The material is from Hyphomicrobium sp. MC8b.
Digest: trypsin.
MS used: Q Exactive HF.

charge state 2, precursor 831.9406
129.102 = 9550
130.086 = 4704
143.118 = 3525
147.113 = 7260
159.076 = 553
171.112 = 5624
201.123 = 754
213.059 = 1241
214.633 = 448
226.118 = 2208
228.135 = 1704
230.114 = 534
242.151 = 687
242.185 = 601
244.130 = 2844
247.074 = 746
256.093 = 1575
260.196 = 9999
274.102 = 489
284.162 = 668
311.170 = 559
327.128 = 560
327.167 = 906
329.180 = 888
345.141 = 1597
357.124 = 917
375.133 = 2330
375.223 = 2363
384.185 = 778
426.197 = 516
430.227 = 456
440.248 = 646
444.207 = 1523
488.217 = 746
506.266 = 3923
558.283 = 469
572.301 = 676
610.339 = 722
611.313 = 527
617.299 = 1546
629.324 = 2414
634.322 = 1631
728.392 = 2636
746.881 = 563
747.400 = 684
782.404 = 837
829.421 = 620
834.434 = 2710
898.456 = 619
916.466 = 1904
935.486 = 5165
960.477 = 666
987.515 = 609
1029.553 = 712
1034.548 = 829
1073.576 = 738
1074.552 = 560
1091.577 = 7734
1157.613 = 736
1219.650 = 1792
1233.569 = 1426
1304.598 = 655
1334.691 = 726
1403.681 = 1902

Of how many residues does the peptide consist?
16 residues.

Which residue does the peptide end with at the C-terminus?
Lysine [K].

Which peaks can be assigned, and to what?
260.196 y2, 129.102 y1-H2O, 1091.577 y10, 147.113 y1, 171.112 b2, 935.486 y8, 130.086 y1-NH3, 506.266 y4, 143.118 a2, 244.130 internal DK, 834.434 y7, 728.392 b8, 629.324 b7, 375.223 y3, 375.133 internal QMD, 916.466 b10, 1403.681 b14, 228.135 b3, 634.322 y5, 345.141 internal AGTD, 256.093 internal GTD-H2O, 617.299 y5-NH3, 444.207 b5, 329.180 b4, 782.404 y15^2, 1034.548 y9, 201.123 internal VT, 247.074 internal MD, 488.217 internal LQMD, 1073.576 y10-H2O, 1157.613 b12, 1334.691 y12, 610.339 y11^2, 1029.553 b11, 242.151 internal LQ, 747.400 y6, 572.301 b6, 898.456 b10-H2O, 242.185 y2-H2O, 746.881 y14^2, 1074.552 y10-NH3, 311.170 b4-H2O, 159.076 internal GT, 230.114 internal AGT, 611.313 b7-H2O, 426.197 b5-H2O, 274.102 internal GTD, 430.227 internal TSLQ

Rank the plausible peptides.
VAGTDKGVTSLQMDIK
Assignment confidence: secure
Also possible: none close